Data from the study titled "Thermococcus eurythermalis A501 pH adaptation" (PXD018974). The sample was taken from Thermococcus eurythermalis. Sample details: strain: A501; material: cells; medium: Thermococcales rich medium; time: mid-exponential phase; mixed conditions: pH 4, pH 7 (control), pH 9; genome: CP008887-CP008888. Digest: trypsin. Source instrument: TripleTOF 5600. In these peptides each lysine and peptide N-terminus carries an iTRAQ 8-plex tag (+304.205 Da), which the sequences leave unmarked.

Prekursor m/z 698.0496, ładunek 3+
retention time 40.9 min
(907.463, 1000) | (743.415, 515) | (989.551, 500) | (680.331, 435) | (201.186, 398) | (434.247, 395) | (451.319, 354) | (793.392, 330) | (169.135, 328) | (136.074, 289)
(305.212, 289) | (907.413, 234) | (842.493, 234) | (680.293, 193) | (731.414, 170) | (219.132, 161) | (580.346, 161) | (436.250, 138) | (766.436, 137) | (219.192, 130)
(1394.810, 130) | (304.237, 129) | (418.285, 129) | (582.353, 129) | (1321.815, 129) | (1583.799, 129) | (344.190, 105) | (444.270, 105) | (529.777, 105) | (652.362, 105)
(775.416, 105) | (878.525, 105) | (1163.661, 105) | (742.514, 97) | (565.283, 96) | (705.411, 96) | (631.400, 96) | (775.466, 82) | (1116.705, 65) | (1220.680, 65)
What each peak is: imm. Y 136.074, whole tag 305.212, internal-PVF 344.190, b(1) 434.247, y(1) 451.319, b(2) 565.283, y(2) 580.346, b(3) 680.331, y(3) 743.415, b(4)-H2O 775.416, b(4) 793.392, y(4) 842.493, b(5) 907.463, y(5) 989.551, y(9)-H2O 1394.810
Likeliest peptide: EMDLNPVFVYEK 0.90
Modifications: only the fixed ones; Intensity explained: 58%; Backbone bonds with an ion: 10 of 11; Organism: Thermococcus eurythermalis; Order not shown by the fragments: P6-V7